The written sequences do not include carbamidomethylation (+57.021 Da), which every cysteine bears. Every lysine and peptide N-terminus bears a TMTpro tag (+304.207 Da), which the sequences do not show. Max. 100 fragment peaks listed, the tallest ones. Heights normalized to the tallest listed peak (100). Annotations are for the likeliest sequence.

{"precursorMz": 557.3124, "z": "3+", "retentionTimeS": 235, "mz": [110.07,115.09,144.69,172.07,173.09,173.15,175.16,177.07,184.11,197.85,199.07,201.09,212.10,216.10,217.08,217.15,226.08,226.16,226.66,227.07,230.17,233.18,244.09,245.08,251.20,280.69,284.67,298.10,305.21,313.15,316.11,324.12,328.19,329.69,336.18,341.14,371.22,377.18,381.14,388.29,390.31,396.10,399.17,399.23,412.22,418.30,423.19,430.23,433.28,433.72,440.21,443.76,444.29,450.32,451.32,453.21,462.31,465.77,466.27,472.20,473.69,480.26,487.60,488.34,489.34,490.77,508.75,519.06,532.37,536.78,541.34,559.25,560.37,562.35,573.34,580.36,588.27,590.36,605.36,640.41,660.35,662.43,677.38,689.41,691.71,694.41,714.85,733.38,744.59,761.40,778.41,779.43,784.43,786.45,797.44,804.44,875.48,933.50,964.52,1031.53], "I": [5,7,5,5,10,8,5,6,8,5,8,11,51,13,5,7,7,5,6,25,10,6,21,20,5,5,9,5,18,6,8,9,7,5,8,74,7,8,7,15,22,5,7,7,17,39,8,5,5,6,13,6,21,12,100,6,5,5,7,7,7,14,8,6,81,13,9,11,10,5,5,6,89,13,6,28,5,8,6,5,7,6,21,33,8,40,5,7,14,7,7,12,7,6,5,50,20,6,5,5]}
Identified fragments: y_1 +K at 451.32, y_1(2+) at 226.16, y_2 +E at 580.36, y_3 +N at 694.41, b_1 +L at 418.30, b_2 +A at 489.34, b_3 +A at 560.37, b_4 +E at 689.41, b_5 +D at 804.44, b_6 +A at 875.48, y_2-H2O at 562.35, y_3-NH3 at 677.38, a_1 at 390.31, a_3 at 532.37, internal-AT at 173.09, internal-AE at 201.09, internal-TN at 216.10, internal-ED-CO at 217.08, internal-NE-H2O at 226.08, internal-ED-H2O at 227.07, internal-NE at 244.09, internal-ED at 245.08, internal-AED-H2O at 298.10, internal-AED at 316.11, whole tag at 305.21
Peptide matches:
- LAAEDATNEK	confident
Formula: C59[13C]14H122N14[15N]4O25
Error: -1.5 ppm
Matched intensity: 51%
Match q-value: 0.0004
Source protein: Neurofilament light polypeptide (NEFL, P07196)
Location: 148-157
Protein's organism: Homo sapiens
Measured neutral mass: 1668.915 Da

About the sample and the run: This sample is of Homo sapiens origin. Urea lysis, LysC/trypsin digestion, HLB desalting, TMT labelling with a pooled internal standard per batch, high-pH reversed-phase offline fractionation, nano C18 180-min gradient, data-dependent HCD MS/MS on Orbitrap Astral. Sample conditions: run type: fraction series; material: spinal cord tissue; extract: high-pH reversed-phase peptide fraction; fraction: 58. The peptides come from proteins digested with trypsin. The measurements used Orbitrap Astral as the mass spectrometer and HCD for fragmentation.